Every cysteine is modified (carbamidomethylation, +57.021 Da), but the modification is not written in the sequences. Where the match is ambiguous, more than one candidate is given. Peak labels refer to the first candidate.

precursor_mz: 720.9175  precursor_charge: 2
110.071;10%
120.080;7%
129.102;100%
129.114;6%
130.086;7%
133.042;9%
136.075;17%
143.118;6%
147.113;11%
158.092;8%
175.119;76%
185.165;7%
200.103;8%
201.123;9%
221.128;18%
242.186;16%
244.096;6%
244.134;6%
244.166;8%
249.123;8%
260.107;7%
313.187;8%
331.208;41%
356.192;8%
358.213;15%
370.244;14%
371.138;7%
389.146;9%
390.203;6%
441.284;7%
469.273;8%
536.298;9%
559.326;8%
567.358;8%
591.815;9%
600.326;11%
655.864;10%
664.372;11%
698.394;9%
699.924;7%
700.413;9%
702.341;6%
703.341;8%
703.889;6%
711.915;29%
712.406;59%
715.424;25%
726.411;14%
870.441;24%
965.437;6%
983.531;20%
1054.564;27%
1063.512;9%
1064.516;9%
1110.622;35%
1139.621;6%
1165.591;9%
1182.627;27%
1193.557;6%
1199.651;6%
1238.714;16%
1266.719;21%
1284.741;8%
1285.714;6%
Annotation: y1 +R (175.12); y3 +GV (331.21); y5 +VE (559.33); y6 +R (715.42); y6++ (358.21); y10++ (536.30); y11 +Q (1199.65); y11++ (600.33); y12++ +K (664.37); b2 +IK (242.19); b3 +Q (370.24); b4 +A (441.28); b7 +LGD (726.41); b10 +RVE (1110.62); b12 +GV (1266.72); y1-NH3 (158.09); y6-NH3 (698.39); y8-NH3 (870.44); y9-NH3 (983.53); y10-NH3 (1054.56); y11-NH3 (1182.63); y11-NH3++ (591.82); y12-NH3++ (655.86); a12 (1238.71); p-H2O++ (711.92); p-NH3++ (712.41); int QA (200.10); int QAL (313.19); imm(R) (129.11)
Rank 1: IKQALGDRVEGVR (99%)
PTMs: none | Elemental formula: C61H109N21O19 | Mass error: -0.3 ppm | Matched intensity: 60% | Bonds covered: 8 of 12 | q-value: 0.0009 | Measured neutral mass: 1439.820 Da

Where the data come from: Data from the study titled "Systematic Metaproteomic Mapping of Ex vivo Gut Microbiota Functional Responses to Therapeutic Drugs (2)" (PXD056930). The digestion used trypsin. Instrument: Orbitrap Exploris 480, HCD.